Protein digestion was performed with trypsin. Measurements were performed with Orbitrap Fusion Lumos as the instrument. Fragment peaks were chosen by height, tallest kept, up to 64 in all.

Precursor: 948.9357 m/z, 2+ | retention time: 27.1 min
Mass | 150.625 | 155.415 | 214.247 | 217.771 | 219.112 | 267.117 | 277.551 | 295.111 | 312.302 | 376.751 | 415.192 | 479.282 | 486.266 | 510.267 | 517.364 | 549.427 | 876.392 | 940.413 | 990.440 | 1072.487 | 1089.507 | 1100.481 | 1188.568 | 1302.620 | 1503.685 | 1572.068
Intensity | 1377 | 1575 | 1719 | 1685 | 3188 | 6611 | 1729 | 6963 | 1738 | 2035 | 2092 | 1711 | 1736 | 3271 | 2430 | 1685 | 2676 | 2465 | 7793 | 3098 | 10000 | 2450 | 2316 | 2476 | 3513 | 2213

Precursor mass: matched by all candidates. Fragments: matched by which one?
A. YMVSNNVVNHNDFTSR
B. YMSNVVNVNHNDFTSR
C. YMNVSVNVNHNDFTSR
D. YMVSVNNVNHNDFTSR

Choice A (YMVSNNVVNHNDFTSR).

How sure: secure, 99%
Annotation: y9 (1089.507) | y8 (990.440) | b2 (295.111) | a2 (267.117) | y13 (1503.685) | y4 (510.267) | y9-NH3 (1072.487) | y7 (876.392) | y11 (1302.620) | y10 (1188.568) | internal VSNN (415.192)